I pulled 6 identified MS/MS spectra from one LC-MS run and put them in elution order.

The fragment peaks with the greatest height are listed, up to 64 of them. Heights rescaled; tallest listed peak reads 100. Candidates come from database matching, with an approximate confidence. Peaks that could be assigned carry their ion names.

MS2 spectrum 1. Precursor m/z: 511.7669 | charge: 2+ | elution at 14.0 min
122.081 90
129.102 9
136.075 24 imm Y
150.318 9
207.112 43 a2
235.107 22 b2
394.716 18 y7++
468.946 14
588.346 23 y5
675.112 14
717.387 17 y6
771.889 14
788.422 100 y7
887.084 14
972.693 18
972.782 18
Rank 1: AYAEEKVGR [90%]
Explained intensity: 55%
Bond coverage: 3 of 8
Source protein: Ribosomal protein L15 (SS50377_12440, V6M2H6)
Protein's organism: Spironucleus salmonicida
Neutral mass: 1021.519 Da
Residues the ladder does not order: A1-Y2, E5-R9

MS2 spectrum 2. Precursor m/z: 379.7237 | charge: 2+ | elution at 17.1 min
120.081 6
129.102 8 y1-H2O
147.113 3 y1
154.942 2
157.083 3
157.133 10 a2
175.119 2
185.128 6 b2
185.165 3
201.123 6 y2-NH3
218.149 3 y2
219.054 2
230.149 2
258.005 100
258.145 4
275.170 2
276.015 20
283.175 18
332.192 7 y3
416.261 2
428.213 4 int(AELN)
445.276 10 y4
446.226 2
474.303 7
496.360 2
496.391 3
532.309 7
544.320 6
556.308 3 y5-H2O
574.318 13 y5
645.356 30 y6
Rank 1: LAELNAK [99%]
Explained intensity: 35%
Bond coverage: 6 of 6
Source protein: Uncharacterized protein (SS50377_12046, V6LTE7)
Protein's organism: Spironucleus salmonicida
Neutral mass: 757.433 Da
Residues the ladder does not order: none

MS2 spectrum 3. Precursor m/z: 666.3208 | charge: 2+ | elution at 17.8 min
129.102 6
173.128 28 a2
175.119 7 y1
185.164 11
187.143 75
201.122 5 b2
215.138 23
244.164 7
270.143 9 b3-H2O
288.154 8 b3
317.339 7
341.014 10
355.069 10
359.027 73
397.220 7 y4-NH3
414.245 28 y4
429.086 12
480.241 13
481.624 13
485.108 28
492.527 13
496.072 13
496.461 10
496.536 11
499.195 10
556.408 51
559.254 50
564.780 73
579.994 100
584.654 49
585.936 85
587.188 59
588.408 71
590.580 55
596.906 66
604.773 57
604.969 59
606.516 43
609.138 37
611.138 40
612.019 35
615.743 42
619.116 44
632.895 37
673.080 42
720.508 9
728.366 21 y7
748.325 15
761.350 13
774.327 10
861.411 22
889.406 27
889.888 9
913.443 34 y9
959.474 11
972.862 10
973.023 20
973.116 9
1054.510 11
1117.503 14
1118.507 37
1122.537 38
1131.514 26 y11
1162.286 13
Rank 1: SISMGQGQEPAAR [90%]
Explained intensity: 9%
Bond coverage: 6 of 12
Neutral mass: 1330.627 Da
Residues the ladder does not order: S1-I2, G5-Q6, G7-E9, P10-A12

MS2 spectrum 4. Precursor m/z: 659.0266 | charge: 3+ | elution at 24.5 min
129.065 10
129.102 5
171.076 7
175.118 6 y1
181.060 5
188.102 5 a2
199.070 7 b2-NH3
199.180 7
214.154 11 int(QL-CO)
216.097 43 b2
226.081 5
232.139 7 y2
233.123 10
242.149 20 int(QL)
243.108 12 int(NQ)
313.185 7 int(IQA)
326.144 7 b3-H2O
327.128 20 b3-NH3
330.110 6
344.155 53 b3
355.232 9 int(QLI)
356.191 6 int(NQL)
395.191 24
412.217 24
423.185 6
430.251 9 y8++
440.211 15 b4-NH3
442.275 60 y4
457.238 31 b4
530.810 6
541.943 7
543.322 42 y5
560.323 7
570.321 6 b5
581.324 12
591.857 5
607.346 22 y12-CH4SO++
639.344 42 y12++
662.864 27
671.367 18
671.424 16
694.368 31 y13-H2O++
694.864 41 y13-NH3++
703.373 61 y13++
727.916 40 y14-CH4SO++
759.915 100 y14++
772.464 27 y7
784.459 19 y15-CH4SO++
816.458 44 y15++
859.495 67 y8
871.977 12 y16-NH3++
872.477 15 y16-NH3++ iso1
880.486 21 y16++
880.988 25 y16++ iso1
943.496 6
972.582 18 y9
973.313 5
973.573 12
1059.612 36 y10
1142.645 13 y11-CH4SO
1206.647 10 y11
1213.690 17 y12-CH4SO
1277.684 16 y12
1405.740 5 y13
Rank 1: TNQLIQAM(+15.99)SLSTKTPLGR [99%]
Explained intensity: 82%
Bond coverage: 14 of 17
Source protein: Clathrin heavy chain (SS50377_14164, V6LQ88)
Protein's organism: Spironucleus salmonicida
Neutral mass: 1974.058 Da
Residues the ladder does not order: T1-N2, T12-K13, P15-L16

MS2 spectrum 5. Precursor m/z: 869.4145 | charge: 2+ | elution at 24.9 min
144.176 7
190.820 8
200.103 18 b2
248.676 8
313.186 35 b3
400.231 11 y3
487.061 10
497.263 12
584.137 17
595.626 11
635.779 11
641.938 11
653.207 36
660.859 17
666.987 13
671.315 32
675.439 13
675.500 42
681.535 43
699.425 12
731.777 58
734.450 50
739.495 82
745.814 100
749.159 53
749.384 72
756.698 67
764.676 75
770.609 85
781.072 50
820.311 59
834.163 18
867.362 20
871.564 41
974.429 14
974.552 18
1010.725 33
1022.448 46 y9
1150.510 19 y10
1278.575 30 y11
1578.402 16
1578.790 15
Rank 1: AQLFQQGTFSDDQPR [90%]
Explained intensity: 12%
Bond coverage: 6 of 14
Source protein: Kinase (SS50377_18486, V6LCH9)
Protein's organism: Spironucleus salmonicida
Neutral mass: 1736.814 Da
Residues the ladder does not order: A1-Q2, G7-D12, Q13-R15

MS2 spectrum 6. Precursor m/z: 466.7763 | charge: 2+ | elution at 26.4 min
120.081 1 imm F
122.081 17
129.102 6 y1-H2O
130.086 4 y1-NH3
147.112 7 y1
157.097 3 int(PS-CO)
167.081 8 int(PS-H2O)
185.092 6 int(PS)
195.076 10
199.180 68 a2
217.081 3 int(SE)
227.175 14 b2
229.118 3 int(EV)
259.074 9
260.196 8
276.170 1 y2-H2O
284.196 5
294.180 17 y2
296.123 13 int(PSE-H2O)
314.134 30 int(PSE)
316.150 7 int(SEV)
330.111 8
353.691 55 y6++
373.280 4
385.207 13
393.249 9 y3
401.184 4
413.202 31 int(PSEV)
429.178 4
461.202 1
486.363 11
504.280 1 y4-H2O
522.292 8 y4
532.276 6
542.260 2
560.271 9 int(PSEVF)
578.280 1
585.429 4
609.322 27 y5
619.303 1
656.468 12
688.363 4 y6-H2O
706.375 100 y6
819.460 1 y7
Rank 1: LIPSEVFK [99%]
Explained intensity: 78%
Bond coverage: 7 of 7
Neutral mass: 931.538 Da
Residues the ladder does not order: none

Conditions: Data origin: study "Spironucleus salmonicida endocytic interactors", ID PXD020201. The origin of the sample is Spironucleus salmonicida. The sample: extract: native anti-HA co-immunoprecipitation eluate. The digesting enzyme was trypsin. Measurements were performed with Orbitrap Fusion Lumos as the instrument.